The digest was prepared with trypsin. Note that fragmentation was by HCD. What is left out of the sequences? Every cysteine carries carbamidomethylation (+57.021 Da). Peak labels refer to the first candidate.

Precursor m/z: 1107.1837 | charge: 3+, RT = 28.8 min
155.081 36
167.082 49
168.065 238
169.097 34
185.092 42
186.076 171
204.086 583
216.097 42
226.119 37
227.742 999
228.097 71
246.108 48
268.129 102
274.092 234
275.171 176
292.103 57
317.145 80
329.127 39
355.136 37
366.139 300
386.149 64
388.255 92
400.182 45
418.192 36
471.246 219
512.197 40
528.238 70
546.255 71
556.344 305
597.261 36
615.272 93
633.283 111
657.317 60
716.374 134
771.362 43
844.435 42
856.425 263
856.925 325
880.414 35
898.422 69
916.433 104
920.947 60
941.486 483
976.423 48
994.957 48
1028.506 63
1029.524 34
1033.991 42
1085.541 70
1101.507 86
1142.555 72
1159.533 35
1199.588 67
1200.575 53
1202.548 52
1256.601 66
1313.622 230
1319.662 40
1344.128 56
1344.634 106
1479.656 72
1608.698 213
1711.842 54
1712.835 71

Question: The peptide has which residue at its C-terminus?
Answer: Lysine, written K.

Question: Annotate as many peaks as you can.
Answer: y3 +GAK = 275.171; y4 +L = 388.255; y6 +PA = 556.344; y7 +C = 716.374; y9 +GA = 844.435; y10 +P = 941.486; y10^2 = 471.246; y12 +GS = 1085.541; y13 +G = 1142.555; y14 +G = 1199.588; y15 +G = 1256.601; y16 +G = 1313.622; y16^2 = 657.317; y20 = 1711.842; y20^2 = 856.425; y21^2 +E = 920.947; y28^2 = 1202.548; y31^2 +PSV = 1344.128; b3 +SSA = 246.108; b4 +A = 317.145; b5 +T = 418.192; b6 +Q = 546.255; b7 +S = 633.283; b10 +PSV = 916.433; b17 = 1479.656; b18 +E = 1608.698; b3-18 = 228.097; b5-18 = 400.182; b6-18 = 528.238; b7-18 = 615.272; b10-18 = 898.422; b13-18 = 1159.533; parent-17^3 = 1101.507; internal PG = 155.081; internal SP-18 = 167.082; internal PA = 169.097; internal SP = 185.092; internal QS = 216.097; internal PGA = 226.119; internal ACP = 329.127; internal PGAC = 386.149; y20^2+i = 856.925; y31^2+i = 1344.634; y20+i = 1712.835

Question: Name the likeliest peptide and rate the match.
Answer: SSAATQSPSVSSSSSGAEPSTLGGGGGSPGACPALGAK
Match probability: 99%

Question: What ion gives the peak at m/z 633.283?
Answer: It is b7 at m/z 633.283: the first 7 residues (SSAATQS), charge 1+.

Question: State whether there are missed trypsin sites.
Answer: The peptide contains none.